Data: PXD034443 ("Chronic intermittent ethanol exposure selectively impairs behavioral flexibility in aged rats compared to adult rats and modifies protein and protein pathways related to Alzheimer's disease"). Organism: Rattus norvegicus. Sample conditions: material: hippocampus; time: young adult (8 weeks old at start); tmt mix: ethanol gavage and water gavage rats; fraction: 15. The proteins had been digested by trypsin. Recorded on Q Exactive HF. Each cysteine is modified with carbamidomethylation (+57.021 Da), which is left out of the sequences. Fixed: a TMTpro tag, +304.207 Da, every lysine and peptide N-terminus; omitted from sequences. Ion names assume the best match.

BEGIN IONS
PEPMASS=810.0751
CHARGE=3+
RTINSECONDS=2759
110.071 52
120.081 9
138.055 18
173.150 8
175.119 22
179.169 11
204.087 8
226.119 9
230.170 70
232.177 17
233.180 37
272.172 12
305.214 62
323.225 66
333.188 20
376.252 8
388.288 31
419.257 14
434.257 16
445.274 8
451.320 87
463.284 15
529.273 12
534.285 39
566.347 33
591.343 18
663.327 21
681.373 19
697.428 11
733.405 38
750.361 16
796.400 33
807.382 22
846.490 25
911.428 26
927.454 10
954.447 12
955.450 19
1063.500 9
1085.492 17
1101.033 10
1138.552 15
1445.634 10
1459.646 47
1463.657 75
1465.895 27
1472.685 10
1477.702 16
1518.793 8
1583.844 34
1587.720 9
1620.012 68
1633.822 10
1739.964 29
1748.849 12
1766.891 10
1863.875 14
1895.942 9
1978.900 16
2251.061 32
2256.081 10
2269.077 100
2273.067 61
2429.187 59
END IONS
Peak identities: 451.320 is y1+, 566.347 is y2+, 681.373 is y3+, 796.400 is y4+, 911.428 is y5+, 419.257 is b1+, 534.285 is b2+, 663.327 is b3+, 750.361 is b4+, 807.382 is b5+, 954.447 is b6+, 1085.492 is b7+, 120.081 is imm F, 305.214 is whole tag
Top candidate: NDESGFMKDDDDK
Certainty: 99%
Runners-up: none
Modifications: only the fixed ones
Molecular formula: C84[13C]21H165N19[15N]6O37S
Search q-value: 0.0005
Source protein: Pro-MCH (Pmch, P14200)
Position in protein: 68-80
Protein's organism: Rattus norvegicus